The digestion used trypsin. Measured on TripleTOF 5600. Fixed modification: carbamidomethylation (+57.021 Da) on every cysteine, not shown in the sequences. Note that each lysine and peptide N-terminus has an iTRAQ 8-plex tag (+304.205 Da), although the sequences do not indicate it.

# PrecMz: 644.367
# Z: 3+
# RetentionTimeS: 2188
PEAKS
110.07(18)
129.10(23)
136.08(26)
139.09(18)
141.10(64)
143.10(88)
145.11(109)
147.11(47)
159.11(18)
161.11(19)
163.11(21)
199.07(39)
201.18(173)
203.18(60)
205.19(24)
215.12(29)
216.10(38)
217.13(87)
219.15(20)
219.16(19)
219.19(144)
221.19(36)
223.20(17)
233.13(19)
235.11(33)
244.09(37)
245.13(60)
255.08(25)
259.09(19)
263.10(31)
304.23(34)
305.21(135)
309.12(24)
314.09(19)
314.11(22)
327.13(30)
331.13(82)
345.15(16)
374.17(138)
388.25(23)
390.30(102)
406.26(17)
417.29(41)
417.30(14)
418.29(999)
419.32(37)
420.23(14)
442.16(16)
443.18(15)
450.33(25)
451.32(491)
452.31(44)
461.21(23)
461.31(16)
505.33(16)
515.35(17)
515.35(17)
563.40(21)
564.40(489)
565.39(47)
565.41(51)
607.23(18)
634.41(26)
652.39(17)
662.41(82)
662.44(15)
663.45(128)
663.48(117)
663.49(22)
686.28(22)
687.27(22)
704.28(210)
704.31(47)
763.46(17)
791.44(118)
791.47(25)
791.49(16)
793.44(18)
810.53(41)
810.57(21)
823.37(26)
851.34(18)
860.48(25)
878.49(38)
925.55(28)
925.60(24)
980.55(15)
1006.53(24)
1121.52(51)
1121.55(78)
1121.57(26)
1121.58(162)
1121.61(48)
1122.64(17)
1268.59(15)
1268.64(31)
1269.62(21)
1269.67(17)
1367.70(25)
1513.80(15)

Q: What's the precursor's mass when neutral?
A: 1930.079 Da, which is the difference m/z − 1.00728 multiplied by 3.

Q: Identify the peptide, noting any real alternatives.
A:
- LPFESQDFVIK (secure, 99%)

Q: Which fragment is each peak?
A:
b1 418.29
y1 451.32
y2 564.40
internal PFESQD 704.28
internal PFE 374.17
whole tag 305.21
y3 663.48
a1 390.30
b3 662.41
y4 810.53
internal SQ 216.10
b5 878.49
internal QD 244.09
b8 1268.64
internal DF 263.10
y5 925.55
b7 1121.57
b9 1367.70
b5-H2O 860.48
b4 791.47
y7-H2O 1122.64
b2 515.35
a4 763.46
y10 1513.80

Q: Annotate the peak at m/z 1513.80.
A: m/z 1513.80: y10, the last 10 residues (PFESQDFVIK), charge 1+.

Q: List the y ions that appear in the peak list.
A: y1, y2, y3, y4, y5 and y10.